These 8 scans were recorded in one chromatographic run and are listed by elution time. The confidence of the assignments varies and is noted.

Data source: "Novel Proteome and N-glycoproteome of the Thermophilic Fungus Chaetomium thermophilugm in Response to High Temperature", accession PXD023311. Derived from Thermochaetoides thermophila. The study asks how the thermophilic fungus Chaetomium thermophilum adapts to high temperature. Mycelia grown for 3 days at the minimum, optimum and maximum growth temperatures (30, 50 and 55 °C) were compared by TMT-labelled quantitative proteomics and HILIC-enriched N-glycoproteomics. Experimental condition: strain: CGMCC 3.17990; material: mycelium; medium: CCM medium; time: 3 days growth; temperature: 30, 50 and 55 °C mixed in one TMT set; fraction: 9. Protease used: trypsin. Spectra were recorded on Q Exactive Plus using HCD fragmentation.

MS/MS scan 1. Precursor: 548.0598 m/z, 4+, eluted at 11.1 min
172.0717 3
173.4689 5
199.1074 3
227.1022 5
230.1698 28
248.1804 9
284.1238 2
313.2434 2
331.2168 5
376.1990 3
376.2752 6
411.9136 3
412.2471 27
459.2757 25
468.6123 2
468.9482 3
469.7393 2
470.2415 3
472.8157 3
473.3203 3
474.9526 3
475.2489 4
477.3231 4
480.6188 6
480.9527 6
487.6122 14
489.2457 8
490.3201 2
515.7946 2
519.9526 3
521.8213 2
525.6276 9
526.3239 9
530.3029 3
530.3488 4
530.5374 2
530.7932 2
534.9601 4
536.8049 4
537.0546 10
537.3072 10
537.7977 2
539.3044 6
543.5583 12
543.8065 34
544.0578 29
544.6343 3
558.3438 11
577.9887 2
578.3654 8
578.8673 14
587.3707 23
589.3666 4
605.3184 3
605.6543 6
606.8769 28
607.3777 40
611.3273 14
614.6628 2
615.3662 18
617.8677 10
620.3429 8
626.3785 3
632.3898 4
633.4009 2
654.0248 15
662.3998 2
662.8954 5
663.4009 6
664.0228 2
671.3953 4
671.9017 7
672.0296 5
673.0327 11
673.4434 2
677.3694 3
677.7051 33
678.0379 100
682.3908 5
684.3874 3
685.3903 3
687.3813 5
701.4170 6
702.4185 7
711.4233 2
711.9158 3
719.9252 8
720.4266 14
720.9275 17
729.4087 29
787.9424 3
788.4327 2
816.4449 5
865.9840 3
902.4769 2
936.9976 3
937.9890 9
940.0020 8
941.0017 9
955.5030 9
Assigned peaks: no ion series assigned
Proposed peptides: no confident match

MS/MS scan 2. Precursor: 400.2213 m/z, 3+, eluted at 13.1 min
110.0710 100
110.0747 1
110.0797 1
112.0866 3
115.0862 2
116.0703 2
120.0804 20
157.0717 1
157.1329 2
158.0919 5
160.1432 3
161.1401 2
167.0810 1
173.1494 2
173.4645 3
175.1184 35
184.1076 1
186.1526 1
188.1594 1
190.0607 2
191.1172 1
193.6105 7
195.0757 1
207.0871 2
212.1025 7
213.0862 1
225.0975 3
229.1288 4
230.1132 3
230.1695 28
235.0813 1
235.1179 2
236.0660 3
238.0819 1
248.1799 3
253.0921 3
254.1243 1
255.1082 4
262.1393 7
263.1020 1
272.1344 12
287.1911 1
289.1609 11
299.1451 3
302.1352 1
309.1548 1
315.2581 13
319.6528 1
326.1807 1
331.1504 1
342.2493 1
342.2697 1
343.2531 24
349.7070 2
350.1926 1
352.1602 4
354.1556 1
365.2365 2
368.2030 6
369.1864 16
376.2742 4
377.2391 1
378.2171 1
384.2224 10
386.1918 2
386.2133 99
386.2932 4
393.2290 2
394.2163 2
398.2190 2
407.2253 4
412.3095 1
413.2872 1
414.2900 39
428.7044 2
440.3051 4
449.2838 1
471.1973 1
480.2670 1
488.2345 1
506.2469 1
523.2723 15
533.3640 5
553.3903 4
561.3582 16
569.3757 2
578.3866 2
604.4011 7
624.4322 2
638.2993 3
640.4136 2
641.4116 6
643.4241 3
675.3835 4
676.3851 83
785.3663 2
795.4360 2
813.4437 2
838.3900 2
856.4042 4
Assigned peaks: [(175.1184, "y1+"), (289.1609, "y2+"), (386.2133, "y3+"), (193.6105, "y3++"), (523.2723, "y4+"), (262.1393, "y4++"), (638.2993, "y5+"), (319.6528, "y5++"), (785.3663, "y6+"), (856.4042, "y7+"), (428.7044, "y7++"), (343.2531, "b1+"), (414.2900, "b2+"), (561.3582, "b3+"), (676.3851, "b4+"), (813.4437, "b5+"), (407.2253, "b5++"), (158.0919, "y1-NH3+"), (272.1344, "y2-NH3+"), (368.2030, "y3-H2O+"), (369.1864, "y3-NH3+"), (506.2469, "y4-NH3+"), (838.3900, "y7-H2O+"), (795.4360, "b5-H2O+"), (398.2190, "b5-H2O++"), (315.2581, "a1+"), (386.2932, "a2+"), (533.3640, "a3+"), (394.2163, "p-H2O+++"), (184.1076, "PN-CO internal"), (212.1025, "PN internal"), (225.0975, "DH-CO internal"), (235.1179, "HP internal"), (253.0921, "DH internal"), (263.1020, "FD internal"), (471.1973, "AFDH internal"), (110.0710, "imm(H)"), (112.0866, "imm(R-NH3)"), (120.0804, "imm(F)"), (230.1695, "whole tag")]
Proposed peptides: {"(+229.16)-IAFDHPNR": "high, 99%"}
Molecular formula: C51[13C]4H84N15[15N]O14

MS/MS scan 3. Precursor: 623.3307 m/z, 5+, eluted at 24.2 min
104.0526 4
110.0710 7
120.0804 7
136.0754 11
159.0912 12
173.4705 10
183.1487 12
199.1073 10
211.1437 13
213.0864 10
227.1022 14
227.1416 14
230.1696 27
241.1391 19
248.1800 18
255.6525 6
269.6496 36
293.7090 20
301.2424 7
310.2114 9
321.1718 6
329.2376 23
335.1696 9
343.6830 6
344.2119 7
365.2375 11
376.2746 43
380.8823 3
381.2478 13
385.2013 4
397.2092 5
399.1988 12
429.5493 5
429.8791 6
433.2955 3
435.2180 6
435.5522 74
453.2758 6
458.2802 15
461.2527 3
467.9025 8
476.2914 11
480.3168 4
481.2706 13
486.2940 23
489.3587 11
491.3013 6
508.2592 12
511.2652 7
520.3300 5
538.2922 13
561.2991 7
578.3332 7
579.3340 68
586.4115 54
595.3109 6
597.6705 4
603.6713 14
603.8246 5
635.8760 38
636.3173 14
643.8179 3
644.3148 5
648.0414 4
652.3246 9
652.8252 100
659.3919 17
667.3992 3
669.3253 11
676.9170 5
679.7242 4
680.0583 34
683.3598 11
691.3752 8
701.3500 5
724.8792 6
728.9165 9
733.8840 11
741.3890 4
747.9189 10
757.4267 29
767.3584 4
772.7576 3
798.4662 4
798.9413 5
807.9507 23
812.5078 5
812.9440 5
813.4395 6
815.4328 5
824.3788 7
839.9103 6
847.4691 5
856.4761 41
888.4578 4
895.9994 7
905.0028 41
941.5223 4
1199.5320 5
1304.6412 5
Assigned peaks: [(376.2746, "y1+"), (659.3919, "y4+"), (486.2940, "y7++"), (579.3340, "y8++"), (635.8760, "y9++"), (728.9165, "y10++"), (757.4267, "y11++"), (807.9507, "y12++"), (856.4761, "y13++"), (905.0028, "y14++"), (603.6713, "y14+++"), (798.4662, "y5-NH3+"), (798.9413, "y12-H2O++"), (847.4691, "y13-H2O++"), (895.9994, "y14-H2O++"), (104.0526, "imm(M)"), (110.0710, "imm(H)"), (136.0754, "imm(Y)"), (159.0912, "imm(W)"), (230.1696, "whole tag")]
Proposed peptides: {"(+229.16)-RAGGHGMQYDPPTGWLWGVRPGEK(+229.16) with an M+2 precursor": "fairly high, 90%"}
Molecular formula: C135[13C]8H214N38[15N]2O36S

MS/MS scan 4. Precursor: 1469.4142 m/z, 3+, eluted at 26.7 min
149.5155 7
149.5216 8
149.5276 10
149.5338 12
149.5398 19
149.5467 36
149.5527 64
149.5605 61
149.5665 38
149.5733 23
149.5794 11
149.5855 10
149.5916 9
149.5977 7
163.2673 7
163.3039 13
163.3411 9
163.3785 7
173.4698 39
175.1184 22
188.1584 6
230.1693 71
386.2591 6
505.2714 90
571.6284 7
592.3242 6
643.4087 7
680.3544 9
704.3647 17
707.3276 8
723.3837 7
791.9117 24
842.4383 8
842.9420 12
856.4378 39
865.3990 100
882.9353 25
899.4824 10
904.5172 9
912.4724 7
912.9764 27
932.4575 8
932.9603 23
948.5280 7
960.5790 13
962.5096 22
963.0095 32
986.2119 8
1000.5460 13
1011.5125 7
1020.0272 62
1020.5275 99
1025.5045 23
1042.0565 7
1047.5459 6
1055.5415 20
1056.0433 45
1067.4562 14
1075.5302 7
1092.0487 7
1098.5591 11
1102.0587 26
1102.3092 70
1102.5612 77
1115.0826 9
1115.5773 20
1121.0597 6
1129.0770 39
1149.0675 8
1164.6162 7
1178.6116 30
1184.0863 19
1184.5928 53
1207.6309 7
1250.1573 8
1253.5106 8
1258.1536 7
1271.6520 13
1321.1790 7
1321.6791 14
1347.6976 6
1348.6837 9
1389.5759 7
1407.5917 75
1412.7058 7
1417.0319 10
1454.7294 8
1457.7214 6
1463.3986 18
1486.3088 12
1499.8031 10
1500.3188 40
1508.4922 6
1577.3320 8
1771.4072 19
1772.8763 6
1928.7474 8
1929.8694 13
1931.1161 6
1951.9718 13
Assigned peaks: [(175.1184, "y1+"), (505.2714, "y5+"), (707.3276, "y7+"), (865.3990, "y9+"), (1067.4562, "y11+"), (1253.5106, "y13+"), (1407.5917, "y15+"), (882.9353, "y16++"), (932.4575, "y17++"), (1025.5045, "y18++"), (1184.0863, "y21++"), (592.3242, "b4+"), (904.5172, "b7+"), (723.3837, "b13++"), (791.9117, "b14++"), (856.4378, "b15++"), (912.9764, "b16++"), (962.5096, "b17++"), (1020.0272, "b18++"), (1055.5415, "b19++"), (1129.0770, "b20++"), (1178.6116, "b21++"), (1271.6520, "b22++"), (1321.1790, "b23++"), (1499.8031, "b24++"), (1389.5759, "y15-H2O+"), (1011.5125, "b18-NH3++"), (1463.3986, "p-NH3+++"), (643.4087, "WVK(+229.16) internal"), (230.1693, "whole tag"), (932.9603, "y17++ isotope"), (963.0095, "b17++ isotope"), (1020.5275, "b18++ isotope"), (1056.0433, "b19++ isotope"), (1184.5928, "y21++ isotope"), (1321.6791, "b23++ isotope")]
Proposed peptides: {"(+229.16)-GTGFGVRPTANTGHELVDAFVWVK(+229.16)PGGESDGTSDTSAAR with an M+1 precursor": "high, 99%"}
Molecular formula: C186[13C]8H300N52[15N]2O63

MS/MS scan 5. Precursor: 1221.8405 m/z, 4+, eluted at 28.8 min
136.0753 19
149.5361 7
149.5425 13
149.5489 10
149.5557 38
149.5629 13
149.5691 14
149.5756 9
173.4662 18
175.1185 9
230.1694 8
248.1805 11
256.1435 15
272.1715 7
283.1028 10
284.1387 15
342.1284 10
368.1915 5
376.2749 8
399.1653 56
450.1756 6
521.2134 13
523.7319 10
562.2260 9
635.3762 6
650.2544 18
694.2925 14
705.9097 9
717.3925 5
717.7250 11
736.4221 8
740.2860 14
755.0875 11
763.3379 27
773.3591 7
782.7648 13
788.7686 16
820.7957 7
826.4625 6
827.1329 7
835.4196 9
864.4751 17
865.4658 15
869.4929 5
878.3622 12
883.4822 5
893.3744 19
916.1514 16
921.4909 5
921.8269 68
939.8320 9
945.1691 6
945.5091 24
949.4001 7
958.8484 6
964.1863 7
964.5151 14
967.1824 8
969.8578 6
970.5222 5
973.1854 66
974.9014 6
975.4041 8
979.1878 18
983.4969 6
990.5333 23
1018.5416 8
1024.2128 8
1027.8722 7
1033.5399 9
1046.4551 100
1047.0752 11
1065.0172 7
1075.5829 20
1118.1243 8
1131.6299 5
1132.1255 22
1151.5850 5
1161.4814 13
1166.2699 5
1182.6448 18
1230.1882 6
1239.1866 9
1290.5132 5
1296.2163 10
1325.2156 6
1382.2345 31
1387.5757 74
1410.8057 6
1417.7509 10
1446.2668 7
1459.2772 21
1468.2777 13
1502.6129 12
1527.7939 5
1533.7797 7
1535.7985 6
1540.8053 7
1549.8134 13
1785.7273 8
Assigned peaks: [(175.1185, "y1+"), (450.1756, "y3+"), (521.2134, "y4+"), (650.2544, "y5+"), (763.3379, "y6+"), (878.3622, "y7+"), (949.4001, "y8+"), (1046.4551, "y9+"), (523.7319, "y9++"), (1161.4814, "y10+"), (1290.5132, "y11+"), (1387.5757, "y12+"), (694.2925, "y12++"), (1502.6129, "y13+"), (1785.7273, "y15+"), (893.3744, "y15++"), (974.9014, "y16++"), (1410.8057, "b7+"), (705.9097, "b7++"), (990.5333, "b13++"), (1047.0752, "b14++"), (1075.5829, "b15++"), (717.3925, "b15+++"), (1132.1255, "b16++"), (755.0875, "b16+++"), (1182.6448, "b17++"), (788.7686, "b17+++"), (1239.1866, "b18++"), (826.4625, "b18+++"), (1296.2163, "b19++"), (864.4751, "b19+++"), (883.4822, "b20+++"), (1382.2345, "b21++"), (921.8269, "b21+++"), (1417.7509, "b22++"), (945.5091, "b22+++"), (1468.2777, "b23++"), (979.1878, "b23+++"), (1549.8134, "b24++"), (1033.5399, "b24+++"), (1166.2699, "b27+++"), (1230.1882, "b18-H2O++"), (1459.2772, "b23-H2O++"), (1540.8053, "b24-H2O++"), (256.1435, "PW-CO internal"), (284.1387, "PW internal"), (342.1284, "DPE internal"), (399.1653, "PWD internal"), (562.2260, "YPWD internal"), (740.2860, "PWDPED internal"), (136.0753, "imm(Y)"), (230.1694, "whole tag"), (717.7250, "b15+++ isotope"), (975.4041, "y16++ isotope")]
Proposed peptides: {"(+229.16)-VYREEFK(+229.16)PTQGGEIGITLNGDATYPWDPEDPADIEAC(+57.02)DR with an M+1 precursor": "high, 99%"}
Molecular formula: C209[13C]8H326N52[15N]2O72S

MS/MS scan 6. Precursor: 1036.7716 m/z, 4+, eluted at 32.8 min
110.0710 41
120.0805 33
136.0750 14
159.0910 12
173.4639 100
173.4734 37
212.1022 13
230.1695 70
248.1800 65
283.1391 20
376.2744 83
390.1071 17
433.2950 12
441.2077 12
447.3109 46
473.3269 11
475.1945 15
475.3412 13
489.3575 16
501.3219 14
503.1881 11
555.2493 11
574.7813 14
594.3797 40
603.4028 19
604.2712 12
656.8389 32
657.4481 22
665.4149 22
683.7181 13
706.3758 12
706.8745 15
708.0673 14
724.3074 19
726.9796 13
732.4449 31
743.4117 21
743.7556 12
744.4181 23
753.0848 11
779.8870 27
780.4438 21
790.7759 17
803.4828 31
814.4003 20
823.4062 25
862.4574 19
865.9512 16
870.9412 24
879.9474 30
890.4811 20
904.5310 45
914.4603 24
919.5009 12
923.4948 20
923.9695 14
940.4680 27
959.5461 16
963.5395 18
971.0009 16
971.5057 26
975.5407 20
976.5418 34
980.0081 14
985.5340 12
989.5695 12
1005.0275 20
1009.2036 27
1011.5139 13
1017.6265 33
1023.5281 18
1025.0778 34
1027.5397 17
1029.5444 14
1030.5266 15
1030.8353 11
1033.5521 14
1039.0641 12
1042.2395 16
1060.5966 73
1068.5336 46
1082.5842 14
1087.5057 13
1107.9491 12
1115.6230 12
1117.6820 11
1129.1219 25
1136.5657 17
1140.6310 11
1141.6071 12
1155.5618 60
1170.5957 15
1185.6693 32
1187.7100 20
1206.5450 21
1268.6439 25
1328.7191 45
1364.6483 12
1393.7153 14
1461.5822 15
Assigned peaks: [(376.2744, "y1+"), (447.3109, "y2+"), (594.3797, "y3+"), (665.4149, "y4+"), (780.4438, "y5+"), (940.4680, "y6+"), (1011.5139, "y7+"), (1068.5336, "y8+"), (1155.5618, "y9+"), (1268.6439, "y10+"), (890.4811, "b6+"), (1027.5397, "b7+"), (1140.6310, "b8+"), (656.8389, "b10++"), (706.3758, "b11++"), (779.8870, "b12++"), (823.4062, "b13++"), (879.9474, "b14++"), (980.0081, "b16++"), (1393.7153, "b11-H2O+"), (814.4003, "b13-H2O++"), (870.9412, "b14-H2O++"), (914.4603, "b15-H2O++"), (971.0009, "b16-H2O++"), (441.2077, "PTNQ internal"), (555.2493, "PTNQN internal"), (110.0710, "imm(H)"), (120.0805, "imm(F)"), (230.1695, "whole tag"), (706.8745, "b11++ isotope"), (971.5057, "b16-H2O++ isotope")]
Proposed peptides: {"(+229.16)-VVEFADHLGDVM(+15.99)SISLNPTNQNTFISGAC(+57.02)DAFAK(+229.16) with an M+1 precursor": "low, 60%", "(+229.16)-VVEFADHLGDVM(+15.99)SISLNPTNQN(+0.98)TFISGAC(+57.02)DAFAK(+229.16)": "very low, 20%", "(+229.16)-VVEFADHLGDVM(+15.99)SISLN(+0.98)PTNQNTFISGAC(+57.02)DAFAK(+229.16)": "very low, 5%"}

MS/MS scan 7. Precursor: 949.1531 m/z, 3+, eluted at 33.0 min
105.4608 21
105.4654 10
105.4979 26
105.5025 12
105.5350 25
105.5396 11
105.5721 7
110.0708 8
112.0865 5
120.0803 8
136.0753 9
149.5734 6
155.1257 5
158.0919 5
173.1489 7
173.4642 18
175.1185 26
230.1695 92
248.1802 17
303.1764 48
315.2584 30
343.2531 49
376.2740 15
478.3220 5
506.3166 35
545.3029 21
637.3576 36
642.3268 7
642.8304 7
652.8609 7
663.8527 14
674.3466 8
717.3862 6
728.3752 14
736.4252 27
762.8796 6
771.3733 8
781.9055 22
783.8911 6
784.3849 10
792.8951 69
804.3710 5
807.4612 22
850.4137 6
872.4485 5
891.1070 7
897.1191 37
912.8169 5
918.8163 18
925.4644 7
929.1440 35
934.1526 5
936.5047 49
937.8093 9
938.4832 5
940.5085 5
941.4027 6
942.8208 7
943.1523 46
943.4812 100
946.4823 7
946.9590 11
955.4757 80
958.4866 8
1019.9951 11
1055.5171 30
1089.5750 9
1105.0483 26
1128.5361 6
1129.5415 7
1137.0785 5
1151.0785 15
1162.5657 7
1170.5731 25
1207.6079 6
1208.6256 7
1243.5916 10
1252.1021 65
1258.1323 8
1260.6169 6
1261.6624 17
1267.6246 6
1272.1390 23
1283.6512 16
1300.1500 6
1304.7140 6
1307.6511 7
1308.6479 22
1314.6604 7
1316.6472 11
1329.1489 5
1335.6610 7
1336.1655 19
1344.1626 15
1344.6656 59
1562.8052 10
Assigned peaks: [(175.1185, "y1+"), (303.1764, "y3+"), (545.3029, "y5+"), (674.3466, "y6+"), (1304.7140, "y9+"), (652.8609, "y9++"), (717.3862, "y10++"), (1562.8052, "y11+"), (781.9055, "y11++"), (850.4137, "y12++"), (955.4757, "y14++"), (1019.9951, "y15++"), (1055.5171, "y16++"), (1105.0483, "y17++"), (1170.5731, "y18++"), (1252.1021, "y19++"), (343.2531, "b1+"), (506.3166, "b2+"), (637.3576, "b3+"), (736.4252, "b4+"), (807.4612, "b5+"), (936.5047, "b6+"), (1283.6512, "b9+"), (1151.0785, "b15++"), (1207.6079, "b16++"), (1272.1390, "b17++"), (1307.6511, "b18++"), (1336.1655, "b19++"), (158.0919, "y1-NH3+"), (946.9590, "y14-NH3++"), (1243.5916, "y19-NH3++"), (315.2584, "a1+"), (478.3220, "a2+"), (943.1523, "p-H2O+++"), (943.4812, "p-NH3+++"), (112.0865, "imm(R-NH3)"), (136.0753, "imm(Y)"), (230.1695, "whole tag")]
Proposed peptides: {"(+229.16)-LYMVAEPLDEELC(+57.02)K(+229.16)EIEAGR and a sodium ion in place of a proton (+21.982 Da), position not fixed by the fragments": "fairly high, 90%"}

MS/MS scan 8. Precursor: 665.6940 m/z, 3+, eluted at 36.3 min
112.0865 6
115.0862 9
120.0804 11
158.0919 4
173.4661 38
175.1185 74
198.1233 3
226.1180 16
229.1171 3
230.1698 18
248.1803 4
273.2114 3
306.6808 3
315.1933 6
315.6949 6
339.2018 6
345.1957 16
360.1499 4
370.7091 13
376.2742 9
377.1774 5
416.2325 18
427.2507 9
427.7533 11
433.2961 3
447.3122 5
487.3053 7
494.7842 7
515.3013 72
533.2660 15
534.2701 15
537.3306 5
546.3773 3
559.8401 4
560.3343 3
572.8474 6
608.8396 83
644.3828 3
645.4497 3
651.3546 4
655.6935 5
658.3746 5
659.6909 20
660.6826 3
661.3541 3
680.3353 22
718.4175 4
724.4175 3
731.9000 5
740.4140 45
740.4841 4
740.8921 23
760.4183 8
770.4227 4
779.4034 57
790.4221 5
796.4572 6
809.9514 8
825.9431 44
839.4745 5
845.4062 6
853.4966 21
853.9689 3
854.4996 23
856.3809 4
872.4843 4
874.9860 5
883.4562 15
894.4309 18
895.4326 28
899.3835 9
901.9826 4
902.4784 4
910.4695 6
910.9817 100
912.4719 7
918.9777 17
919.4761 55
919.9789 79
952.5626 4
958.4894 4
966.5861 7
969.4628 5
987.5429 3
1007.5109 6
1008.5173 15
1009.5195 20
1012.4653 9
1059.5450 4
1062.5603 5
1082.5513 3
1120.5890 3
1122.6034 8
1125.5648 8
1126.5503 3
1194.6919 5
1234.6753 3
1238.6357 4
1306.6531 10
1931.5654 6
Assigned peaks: [(175.1185, "y1+"), (377.1774, "y3+"), (533.2660, "y5+"), (680.3353, "y6+"), (779.4034, "y7+"), (740.8921, "y13++"), (790.4221, "y14++"), (825.9431, "y15++"), (345.1957, "b1+"), (416.2325, "b2+"), (515.3013, "b3+"), (740.4140, "b5+"), (853.4966, "b6+"), (966.5861, "b7+"), (158.0919, "y1-NH3+"), (360.1499, "y3-NH3+"), (899.3835, "y8-NH3+"), (1012.4653, "y9-NH3+"), (1238.6357, "y11-NH3+"), (487.3053, "a3+"), (659.6909, "p-H2O+++"), (339.2018, "PQL internal"), (112.0865, "imm(R-NH3)"), (120.0804, "imm(F)"), (230.1698, "whole tag")]
Proposed peptides: {"(+229.16)-DAVPQLLIDVFGVSDR with a sodium ion in place of a proton (+21.982 Da); the site is not settled": "fairly high, 90%"}